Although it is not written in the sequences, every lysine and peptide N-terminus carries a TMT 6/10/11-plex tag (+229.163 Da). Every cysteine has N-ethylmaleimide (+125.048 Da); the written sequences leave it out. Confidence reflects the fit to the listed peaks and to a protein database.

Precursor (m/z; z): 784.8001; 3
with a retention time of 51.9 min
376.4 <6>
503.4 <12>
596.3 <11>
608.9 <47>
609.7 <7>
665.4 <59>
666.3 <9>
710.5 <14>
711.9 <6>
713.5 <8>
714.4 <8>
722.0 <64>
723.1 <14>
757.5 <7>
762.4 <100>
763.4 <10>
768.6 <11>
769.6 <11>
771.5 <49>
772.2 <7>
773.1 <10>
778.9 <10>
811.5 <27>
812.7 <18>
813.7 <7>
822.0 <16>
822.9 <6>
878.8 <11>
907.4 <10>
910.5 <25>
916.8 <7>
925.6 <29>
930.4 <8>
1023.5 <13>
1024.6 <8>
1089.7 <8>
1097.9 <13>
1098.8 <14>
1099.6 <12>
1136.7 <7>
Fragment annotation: y1 = 376.4; y3 = 596.3; y4 = 710.5; y5 = 811.5; y6 = 910.5; y7 = 1023.5; y8 = 1136.7; y12²⁺ = 925.6; b7²⁺ = 608.9; b8²⁺ = 665.4; b9²⁺ = 722.0; b10²⁺ = 771.5; b11²⁺ = 822.0; b12²⁺ = 878.8; b13²⁺ = 907.4; y12-H2O²⁺ = 916.8; b10-H2O²⁺ = 762.4; b3 or y7-H2O²⁺ = 503.4; parent-H2O³⁺ = 778.9; y5 M+1 = 812.7; y7 M+1 = 1024.6
Sequence: SADKNLEIIVTNGYK - 0.99
Mods: only the fixed ones | Precursor error: +4.9 ppm | Matched intensity: 75% | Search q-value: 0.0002 | Organism: Mus musculus | Observed mass: 2351.378 Da

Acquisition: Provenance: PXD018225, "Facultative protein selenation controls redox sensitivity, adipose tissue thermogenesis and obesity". Organism: Mus musculus. Proteins were proteolysed with trypsin. The mass spectrometer used was LTQ Orbitrap Velos, with CID as the fragmentation method. Fragments were measured at unit resolution, so match them within 0.5 m/z.